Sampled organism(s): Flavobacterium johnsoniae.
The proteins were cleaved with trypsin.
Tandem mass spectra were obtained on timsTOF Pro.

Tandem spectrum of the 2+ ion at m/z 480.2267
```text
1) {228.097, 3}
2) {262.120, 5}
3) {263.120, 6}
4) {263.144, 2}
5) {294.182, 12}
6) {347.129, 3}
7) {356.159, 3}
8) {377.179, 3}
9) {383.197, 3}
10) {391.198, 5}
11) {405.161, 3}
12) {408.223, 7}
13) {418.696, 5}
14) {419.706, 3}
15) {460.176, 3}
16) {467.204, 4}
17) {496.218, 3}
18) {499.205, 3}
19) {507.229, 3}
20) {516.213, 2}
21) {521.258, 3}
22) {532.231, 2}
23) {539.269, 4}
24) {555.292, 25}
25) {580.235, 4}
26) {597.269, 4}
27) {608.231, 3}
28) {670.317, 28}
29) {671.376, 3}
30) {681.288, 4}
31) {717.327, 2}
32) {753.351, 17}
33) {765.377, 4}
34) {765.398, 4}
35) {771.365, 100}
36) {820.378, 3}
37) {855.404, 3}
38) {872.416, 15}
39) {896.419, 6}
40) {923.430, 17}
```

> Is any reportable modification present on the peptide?
Modifications to report: none.

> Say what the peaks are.
mz,ion
294.182,y2 +FK
408.223,y3 +N
555.292,y4 +F
670.317,y5 +D
771.365,y6 +T
872.416,y7 +T
405.161,b4
391.198,y3-17
753.351,y6-18
377.179,y6-18^2+
262.120,int. FN

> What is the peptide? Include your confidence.
STTDFNFK
Conf.: confident
Runners-up: -